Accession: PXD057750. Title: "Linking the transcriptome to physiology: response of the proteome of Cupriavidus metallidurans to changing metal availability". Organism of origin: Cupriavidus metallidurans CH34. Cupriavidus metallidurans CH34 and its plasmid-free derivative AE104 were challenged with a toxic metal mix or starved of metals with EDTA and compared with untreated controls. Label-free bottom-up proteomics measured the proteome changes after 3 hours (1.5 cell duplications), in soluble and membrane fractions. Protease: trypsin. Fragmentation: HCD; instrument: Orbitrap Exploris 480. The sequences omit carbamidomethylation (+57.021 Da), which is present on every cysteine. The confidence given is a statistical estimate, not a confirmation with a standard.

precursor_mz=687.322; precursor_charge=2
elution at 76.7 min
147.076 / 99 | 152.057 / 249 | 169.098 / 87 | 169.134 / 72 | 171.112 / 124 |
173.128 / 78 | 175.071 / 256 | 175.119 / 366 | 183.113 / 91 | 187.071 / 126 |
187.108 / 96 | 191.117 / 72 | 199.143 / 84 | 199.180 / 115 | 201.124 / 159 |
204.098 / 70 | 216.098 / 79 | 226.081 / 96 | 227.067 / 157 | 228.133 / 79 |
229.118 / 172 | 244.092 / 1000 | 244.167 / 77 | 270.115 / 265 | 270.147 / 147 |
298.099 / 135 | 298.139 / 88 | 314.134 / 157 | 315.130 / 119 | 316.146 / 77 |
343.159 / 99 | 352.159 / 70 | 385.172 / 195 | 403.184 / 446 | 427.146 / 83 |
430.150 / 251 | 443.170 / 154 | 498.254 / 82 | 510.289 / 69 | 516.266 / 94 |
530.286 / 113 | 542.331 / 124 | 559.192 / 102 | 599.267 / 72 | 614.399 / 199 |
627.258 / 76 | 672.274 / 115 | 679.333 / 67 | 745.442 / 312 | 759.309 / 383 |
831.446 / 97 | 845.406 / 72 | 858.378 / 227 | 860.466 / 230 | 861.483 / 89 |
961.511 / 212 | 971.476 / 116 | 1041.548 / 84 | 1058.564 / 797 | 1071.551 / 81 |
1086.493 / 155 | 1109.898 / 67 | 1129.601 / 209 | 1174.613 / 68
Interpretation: SSIDIVSLECHN [0.99]
Theoretical neutral mass: 1372.6293 Da | Explained intensity: 28% | Bonds covered: 9 of 11 | Protein: 5-methyltetrahydropteroyltriglutamate-homocysteine methyltransferase (metE, Q1LD42) | Peptide ends: one end was not made by the enzyme
Peak assignments: a2 (147.076) | b2 (175.071) | y2 (270.115) | b3-H2O (270.147) | b4-H2O (385.172) | b4 (403.184) | y3 (430.150) | b5-H2O (498.254) | b5 (516.266) | y4 (559.192) | y5 (672.274) | y6 (759.309) | y7 (858.378) | y8 (971.476) | y9 (1086.493)